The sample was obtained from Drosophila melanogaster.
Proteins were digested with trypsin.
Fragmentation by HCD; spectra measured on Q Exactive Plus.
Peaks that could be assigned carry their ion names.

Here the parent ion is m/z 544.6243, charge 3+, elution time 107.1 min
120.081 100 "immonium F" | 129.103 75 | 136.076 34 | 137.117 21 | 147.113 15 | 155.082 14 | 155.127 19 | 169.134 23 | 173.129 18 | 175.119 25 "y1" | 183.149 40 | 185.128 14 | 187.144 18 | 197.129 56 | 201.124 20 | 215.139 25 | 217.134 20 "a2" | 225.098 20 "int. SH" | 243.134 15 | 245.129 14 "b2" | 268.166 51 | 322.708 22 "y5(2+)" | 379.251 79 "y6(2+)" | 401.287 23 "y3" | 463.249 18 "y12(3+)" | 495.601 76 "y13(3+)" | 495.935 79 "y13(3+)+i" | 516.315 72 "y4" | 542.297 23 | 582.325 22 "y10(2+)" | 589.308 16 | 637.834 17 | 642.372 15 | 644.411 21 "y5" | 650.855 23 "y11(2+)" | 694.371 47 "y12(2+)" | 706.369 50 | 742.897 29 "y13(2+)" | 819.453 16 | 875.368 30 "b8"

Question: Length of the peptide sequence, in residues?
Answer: 14 residues long.

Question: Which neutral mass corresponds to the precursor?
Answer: It is 1630.851 Da, since (m/z − 1.00728) × 3 gives that value.

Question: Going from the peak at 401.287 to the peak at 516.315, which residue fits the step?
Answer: The step is 115.028; aspartate (D) has residue mass 115.027 and matches it.

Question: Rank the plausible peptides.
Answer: FPSHFGSDLKDLLR - 99%